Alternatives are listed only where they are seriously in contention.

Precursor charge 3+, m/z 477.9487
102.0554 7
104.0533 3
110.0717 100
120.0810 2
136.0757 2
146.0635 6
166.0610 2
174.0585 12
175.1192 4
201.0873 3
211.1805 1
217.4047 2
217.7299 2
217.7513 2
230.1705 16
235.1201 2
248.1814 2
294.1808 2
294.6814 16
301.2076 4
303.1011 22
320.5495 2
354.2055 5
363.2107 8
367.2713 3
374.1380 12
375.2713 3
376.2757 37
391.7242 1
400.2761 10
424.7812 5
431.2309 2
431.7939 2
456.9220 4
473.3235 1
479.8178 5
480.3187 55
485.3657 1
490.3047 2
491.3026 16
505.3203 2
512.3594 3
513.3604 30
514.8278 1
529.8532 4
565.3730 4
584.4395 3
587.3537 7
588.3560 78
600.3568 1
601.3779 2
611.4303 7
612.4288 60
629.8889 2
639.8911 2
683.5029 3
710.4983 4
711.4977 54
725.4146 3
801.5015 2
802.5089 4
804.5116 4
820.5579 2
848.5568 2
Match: [Acetyl]-MEAVPEK[TMT6plex]K[TMT6plex], 99%
PTMs: acetylation on the N-terminus, a TMT 6/10/11-plex tag on K7 and a TMT 6/10/11-plex tag on K8
Formula: C58[13C]8H112N12[15N]2O18S
Calculated monoisotopic mass: 1430.8209 Da
Precursor error: +2.4 ppm
Share of listed intensity explained: 28%
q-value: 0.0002
Interpreted peaks: y4(2+) at 480.3187 | y1 at 376.2757 | b2 at 303.1011 | whole tag at 230.1705 | b3 at 374.1380 | b1 at 174.0585 | imm. E at 102.0554 | a1 at 146.0635 | y5(2+) at 529.8532 | y6(2+) at 565.3730 | y2(2+) at 367.2713 | imm. M at 104.0533 | y3(2+) at 431.7939 | y7(2+) at 629.8889

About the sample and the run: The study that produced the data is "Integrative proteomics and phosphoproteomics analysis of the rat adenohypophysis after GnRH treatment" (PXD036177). The material is from Rattus norvegicus. Conditions of this sample: material: adenohypophysis; multiplexed conditions: negative control and GnRH (gonadorelin) treated. Proteolysis was carried out with trypsin. These are HCD spectra acquired on Q Exactive HF.